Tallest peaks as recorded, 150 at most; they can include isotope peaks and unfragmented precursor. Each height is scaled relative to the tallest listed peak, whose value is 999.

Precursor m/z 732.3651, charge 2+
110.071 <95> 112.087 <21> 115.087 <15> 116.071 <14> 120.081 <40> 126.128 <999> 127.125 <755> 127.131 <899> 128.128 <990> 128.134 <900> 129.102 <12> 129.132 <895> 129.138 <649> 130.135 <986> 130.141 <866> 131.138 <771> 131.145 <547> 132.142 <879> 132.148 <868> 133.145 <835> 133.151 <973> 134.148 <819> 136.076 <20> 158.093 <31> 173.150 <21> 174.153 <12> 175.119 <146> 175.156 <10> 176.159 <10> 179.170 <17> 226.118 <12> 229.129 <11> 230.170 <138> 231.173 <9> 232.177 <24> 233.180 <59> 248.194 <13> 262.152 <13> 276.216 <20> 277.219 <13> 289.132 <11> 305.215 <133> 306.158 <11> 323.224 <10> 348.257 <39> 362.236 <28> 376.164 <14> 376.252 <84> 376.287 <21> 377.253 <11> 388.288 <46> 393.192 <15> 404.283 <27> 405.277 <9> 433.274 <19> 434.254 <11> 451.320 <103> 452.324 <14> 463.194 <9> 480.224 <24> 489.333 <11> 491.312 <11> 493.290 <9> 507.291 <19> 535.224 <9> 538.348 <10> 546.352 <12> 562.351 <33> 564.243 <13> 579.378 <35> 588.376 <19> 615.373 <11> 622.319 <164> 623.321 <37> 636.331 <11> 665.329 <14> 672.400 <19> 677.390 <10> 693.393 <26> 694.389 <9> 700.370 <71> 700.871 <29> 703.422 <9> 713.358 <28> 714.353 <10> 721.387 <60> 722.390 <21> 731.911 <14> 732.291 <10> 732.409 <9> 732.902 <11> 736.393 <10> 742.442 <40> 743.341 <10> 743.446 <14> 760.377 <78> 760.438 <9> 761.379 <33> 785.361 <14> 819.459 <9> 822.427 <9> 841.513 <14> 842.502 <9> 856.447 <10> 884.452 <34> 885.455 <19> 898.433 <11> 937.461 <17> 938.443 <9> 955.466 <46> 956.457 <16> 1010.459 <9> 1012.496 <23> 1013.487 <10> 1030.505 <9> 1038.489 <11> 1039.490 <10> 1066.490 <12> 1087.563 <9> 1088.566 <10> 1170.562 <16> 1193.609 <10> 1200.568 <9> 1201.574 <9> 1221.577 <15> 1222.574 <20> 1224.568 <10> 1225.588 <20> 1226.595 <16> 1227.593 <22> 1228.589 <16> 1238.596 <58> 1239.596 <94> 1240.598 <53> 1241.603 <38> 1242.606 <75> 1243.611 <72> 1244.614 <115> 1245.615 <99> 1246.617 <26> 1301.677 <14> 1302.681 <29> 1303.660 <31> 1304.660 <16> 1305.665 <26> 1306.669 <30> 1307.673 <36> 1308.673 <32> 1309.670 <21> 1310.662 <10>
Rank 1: [+304.2071]-GM[+15.9949]GLGFTSSMR
Probability: 99%
Calculated mass: 1462.7233 Da; Mass error: -5.2 ppm; Backbone bonds with an ion: 8 of 10; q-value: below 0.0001; Species: Homo sapiens; Order not shown by the fragments: G3-L4, F6-T7
Peak labels: 112.087: imm. R-17 | 120.081: imm. F | 126.128: tag reporter | 127.125: tag reporter | 127.131: tag reporter | 128.128: tag reporter | 128.134: tag reporter | 129.132: tag reporter | 129.138: tag reporter | 130.135: tag reporter | 130.141: tag reporter | 131.138: tag reporter | 131.145: tag reporter | 132.142: tag reporter | 132.148: tag reporter | 133.145: tag reporter | 133.151: tag reporter | 134.148: tag reporter | 158.093: y1-17 | 175.119: y1 | 289.132: y2-17 | 305.215: whole tag | 306.158: y2 | 362.236: b1 | 376.164: y3-17 | 393.192: y3 | 463.194: y4-17 | 480.224: y4 | 564.243: y5-17 | 672.400: b5-64 | 700.370: precursor-64(2+) | 700.871: precursor-64(2+) iso1 | 736.393: b5 | 785.361: y7 | 937.461: y9-18 | 938.443: y9-17 | 955.466: y9

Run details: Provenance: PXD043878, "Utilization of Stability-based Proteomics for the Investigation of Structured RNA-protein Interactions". The sample was prepared from Homo sapiens. Sample details: strain: LNCaP; material: nuclear lysate. Protease for the digest: trypsin. Which instrument and fragmentation? Orbitrap Exploris 480 and HCD.